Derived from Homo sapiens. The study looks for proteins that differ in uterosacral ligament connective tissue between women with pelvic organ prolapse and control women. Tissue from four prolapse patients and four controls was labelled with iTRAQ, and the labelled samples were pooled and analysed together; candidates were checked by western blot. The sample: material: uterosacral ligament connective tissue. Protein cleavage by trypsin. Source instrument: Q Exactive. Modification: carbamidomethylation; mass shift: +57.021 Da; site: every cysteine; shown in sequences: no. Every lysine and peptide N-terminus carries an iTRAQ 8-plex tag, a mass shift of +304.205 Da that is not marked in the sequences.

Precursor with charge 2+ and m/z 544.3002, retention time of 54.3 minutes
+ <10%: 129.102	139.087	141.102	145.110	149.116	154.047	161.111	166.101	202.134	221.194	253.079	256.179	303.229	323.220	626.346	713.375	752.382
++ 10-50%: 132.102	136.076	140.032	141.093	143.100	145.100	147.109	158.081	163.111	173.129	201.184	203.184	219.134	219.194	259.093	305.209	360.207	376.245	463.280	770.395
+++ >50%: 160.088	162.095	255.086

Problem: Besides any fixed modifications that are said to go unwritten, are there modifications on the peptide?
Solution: Nope.

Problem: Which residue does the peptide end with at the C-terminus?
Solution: Leucine or isoleucine, symbol L/I.

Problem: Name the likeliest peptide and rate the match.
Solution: ASYSGVSL - 0.99

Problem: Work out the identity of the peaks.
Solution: y1 = 132.10, imm Y = 136.08, y2 = 219.13, b1 = 376.25, b2 = 463.28, b3 = 626.35, b4 = 713.38, b5-H2O = 752.38, b5 = 770.40

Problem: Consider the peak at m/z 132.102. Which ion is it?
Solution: The ion at m/z 132.102 is y1, corresponding to the last residue (L), charge 1+.

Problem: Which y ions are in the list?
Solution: y1 and y2.